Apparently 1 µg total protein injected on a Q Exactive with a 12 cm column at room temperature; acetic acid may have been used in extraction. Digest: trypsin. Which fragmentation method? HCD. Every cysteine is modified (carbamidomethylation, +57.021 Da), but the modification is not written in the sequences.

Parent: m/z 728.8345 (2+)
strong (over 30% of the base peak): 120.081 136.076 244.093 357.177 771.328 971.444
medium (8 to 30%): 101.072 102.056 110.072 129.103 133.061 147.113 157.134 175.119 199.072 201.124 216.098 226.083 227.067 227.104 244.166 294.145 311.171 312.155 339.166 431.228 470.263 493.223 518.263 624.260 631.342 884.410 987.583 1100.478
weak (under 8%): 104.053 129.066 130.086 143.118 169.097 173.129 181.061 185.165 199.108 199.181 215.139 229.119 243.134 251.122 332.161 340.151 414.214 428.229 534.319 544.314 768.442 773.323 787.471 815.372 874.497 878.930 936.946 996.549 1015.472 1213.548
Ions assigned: 102.056 a1 | 104.053 imm M | 120.081 imm F | 173.129 int. SL-CO | 175.119 y1 | 201.124 int. SL | 215.139 int. LE-CO | 216.098 a2 | 226.083 b2-H2O | 227.067 b2-NH3 | 243.134 int. LE | 244.093 b2 | 339.166 b3-H2O | 340.151 b3-NH3 | 357.177 b3 | 493.223 y4 | 624.260 y5 | 771.328 y6 | 884.410 y7 | 971.444 y8 | 1100.478 y9
Rank 1: ENLESLFMSCAR
Posterior probability: 99%
Elemental formula: C60H97N17O21S2 | Mass error: +4.0 ppm | Matched intensity: 53% | Bond coverage: 8 of 11 | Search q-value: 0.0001 | Neutral mass: 1455.654 Da | Order not shown by the fragments: E1-N2, S9-A11